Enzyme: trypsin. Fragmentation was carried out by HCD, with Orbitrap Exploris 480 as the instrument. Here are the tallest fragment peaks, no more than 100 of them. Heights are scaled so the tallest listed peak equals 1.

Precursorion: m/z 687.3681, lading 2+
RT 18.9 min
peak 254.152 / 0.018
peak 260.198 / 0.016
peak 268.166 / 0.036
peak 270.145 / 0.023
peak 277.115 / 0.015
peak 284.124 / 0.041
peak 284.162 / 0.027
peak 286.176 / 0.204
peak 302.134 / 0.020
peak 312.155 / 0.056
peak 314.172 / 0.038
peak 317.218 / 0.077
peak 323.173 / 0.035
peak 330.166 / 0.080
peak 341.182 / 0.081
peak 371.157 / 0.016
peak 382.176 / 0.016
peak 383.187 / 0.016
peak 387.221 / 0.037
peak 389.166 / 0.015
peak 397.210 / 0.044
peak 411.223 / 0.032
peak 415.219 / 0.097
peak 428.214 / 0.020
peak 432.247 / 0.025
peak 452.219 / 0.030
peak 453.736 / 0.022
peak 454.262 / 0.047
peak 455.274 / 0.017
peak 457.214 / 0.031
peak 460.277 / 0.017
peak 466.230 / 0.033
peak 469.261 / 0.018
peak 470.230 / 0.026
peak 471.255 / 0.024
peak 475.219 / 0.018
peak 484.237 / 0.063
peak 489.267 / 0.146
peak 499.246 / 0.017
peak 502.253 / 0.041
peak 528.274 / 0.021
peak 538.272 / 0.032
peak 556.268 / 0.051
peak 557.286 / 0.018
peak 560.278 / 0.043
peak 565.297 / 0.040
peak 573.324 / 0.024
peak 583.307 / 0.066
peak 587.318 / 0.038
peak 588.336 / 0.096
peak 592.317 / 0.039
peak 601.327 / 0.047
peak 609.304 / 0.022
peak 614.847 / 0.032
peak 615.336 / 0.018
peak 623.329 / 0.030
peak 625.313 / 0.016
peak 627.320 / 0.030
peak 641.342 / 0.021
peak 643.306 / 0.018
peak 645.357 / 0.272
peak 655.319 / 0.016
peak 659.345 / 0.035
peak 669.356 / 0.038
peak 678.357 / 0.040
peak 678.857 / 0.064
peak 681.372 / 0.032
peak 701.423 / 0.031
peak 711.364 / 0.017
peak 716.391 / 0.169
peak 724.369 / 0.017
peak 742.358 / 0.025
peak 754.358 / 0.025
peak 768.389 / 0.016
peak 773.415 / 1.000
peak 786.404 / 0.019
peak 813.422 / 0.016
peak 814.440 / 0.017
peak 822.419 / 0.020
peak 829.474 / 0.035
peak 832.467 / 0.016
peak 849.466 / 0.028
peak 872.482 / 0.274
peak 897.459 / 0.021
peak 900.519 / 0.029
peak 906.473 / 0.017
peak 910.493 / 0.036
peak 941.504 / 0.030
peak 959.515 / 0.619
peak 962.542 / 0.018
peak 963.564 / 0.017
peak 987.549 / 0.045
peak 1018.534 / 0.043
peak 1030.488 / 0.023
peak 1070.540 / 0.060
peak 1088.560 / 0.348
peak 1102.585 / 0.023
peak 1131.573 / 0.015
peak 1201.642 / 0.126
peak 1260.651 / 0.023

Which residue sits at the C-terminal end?
K (lysine).

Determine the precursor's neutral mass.
Multiplying (m/z − 1.00728) by 2 gives a neutral mass of 1372.722 Da.

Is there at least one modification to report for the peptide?
No, none to report.

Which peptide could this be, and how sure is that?
TALESVGAGVGDVAK [0.99]

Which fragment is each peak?
b3-H2O 268.166
b3 286.176
internal LES-H2O 312.155
internal ALE 314.172
y3 317.218
internal LES 330.166
a4 387.221
b4-H2O 397.210
b4 415.219
y4 432.247
y5-H2O 471.255
b5-H2O 484.237
y5 489.267
b5 502.253
b6-H2O 583.307
y6 588.336
y13-H2O^2 592.317
y7 645.357
p-H2O^2 678.357
p-NH3^2 678.857
b8-H2O 711.364
y8 716.391
b9-H2O 768.389
y9 773.415
b9 786.404
y10 872.482
y11-H2O 941.504
y11 959.515
y12-H2O 1070.540
y12 1088.560
y13 1201.642